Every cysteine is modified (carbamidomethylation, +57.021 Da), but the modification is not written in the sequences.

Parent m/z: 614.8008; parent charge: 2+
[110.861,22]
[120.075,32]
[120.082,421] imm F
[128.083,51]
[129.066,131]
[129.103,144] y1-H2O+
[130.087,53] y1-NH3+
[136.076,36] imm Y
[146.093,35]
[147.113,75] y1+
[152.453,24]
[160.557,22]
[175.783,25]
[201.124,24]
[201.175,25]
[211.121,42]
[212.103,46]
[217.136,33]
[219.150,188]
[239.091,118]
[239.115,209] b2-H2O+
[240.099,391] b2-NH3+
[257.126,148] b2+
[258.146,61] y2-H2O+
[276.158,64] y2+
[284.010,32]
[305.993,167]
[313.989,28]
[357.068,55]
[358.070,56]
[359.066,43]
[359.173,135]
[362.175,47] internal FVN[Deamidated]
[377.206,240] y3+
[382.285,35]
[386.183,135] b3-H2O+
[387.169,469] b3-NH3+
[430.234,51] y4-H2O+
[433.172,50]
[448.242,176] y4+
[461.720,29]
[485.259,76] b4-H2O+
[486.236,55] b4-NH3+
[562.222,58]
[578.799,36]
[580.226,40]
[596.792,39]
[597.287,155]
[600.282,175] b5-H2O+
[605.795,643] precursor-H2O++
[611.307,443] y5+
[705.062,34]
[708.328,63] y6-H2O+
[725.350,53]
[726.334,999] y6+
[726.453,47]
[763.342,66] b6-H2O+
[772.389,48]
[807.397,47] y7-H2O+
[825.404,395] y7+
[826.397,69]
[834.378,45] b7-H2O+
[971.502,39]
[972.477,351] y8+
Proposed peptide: QQFVN[Deamidated]YATEK
Confidence: almost certain
Modified residues: deamidation on N5
Elemental formula: C55H81N13O19
Calculated mass: 1227.5772 Da
Precursor mass error: +8.0 ppm
Intensity explained: 75%
Bonds covered: 8 of 9
Source protein: Mitofusin-1 (MFN1, Q8IWA4)
Position in protein: 644-653
Species: Homo sapiens
Residues whose order the peaks leave open: none

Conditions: Sample species: Homo sapiens. Proteins were cut into peptides with trypsin. Dissociation method: HCD.